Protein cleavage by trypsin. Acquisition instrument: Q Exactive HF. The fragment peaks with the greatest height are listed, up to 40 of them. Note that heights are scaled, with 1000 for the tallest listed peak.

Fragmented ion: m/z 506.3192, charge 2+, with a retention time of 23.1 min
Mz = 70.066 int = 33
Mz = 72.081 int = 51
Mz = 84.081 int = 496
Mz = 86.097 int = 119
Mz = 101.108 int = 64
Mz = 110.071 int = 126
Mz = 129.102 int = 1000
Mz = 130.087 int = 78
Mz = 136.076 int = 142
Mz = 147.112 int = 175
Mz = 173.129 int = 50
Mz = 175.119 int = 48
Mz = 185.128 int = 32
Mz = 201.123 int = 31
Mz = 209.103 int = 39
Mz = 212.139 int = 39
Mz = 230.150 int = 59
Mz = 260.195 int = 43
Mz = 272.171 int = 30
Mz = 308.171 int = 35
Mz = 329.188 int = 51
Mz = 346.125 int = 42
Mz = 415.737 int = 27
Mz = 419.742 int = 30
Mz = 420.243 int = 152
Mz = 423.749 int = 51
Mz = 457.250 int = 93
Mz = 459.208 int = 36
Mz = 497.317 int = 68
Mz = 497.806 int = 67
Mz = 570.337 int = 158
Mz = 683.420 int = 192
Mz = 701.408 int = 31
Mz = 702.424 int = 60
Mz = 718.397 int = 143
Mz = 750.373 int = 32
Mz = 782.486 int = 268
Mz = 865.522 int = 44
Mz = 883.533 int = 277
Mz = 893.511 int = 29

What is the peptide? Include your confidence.
KTVLIQGPR (0.99)

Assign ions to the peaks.
y1 175.119 | y2 272.171 | y4 457.250 | y5 570.337 | y6 683.420 | y7 782.486 | y8 883.533 | b2 230.150 | y8-H2O 865.522 | b2-H2O 212.139 | a1 101.108 | precursor-H2O(2+) 497.317 | precursor-NH3(2+) 497.806 | imm. P 70.066 | imm. V 72.081 | imm. K-NH3 84.081 | imm. L/I 86.097

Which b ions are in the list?
b2.

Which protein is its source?
Large ribosomal subunit protein eL18 (103315334, A0A7M7H1R7), residues 135 to 143.